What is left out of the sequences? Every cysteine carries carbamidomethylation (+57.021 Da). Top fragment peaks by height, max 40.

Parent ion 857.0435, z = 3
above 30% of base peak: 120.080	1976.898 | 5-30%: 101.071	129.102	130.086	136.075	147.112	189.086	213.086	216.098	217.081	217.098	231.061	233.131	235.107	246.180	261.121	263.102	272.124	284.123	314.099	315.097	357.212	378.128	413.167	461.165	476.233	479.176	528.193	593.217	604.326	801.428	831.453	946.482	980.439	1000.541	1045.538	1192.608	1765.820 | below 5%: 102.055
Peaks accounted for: y1 +K (147.11), y2 +V (246.18), y4 +DD (476.23), y5 +K (604.33), y7 +NI (831.45), y8 +D (946.48), y9 +V (1045.54), y10 +F (1192.61), y17 (1976.90), b2 +FD (263.10), b3 +D (378.13), b4 +T (479.18), b5 +N (593.22), y1-H2O (129.10), y1-NH3 (130.09), y17-NH3++ (980.44), b4-H2O (461.17), a2 (235.11), int DT-CO (189.09), int PD (213.09), int TN (216.10), int DT (217.08), int DD (231.06), int PDA (284.12), int IKD (357.21), int PDAE (413.17), int PDAED (528.19), immonium Q (101.07), immonium E (102.06), immonium F (120.08)
Best hit: FDDTNPDAEDQEFVDNIKDDVK
Confidence: high
Intensity explained: 78% | Backbone bonds with an ion: 12 of 21 | Neutral mass: 2568.109 Da

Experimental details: Digestion protease: trypsin. Note that the instrument was Q Exactive. Fragment m/z values are singly charged equivalents where a charge could be assigned, and as recorded otherwise.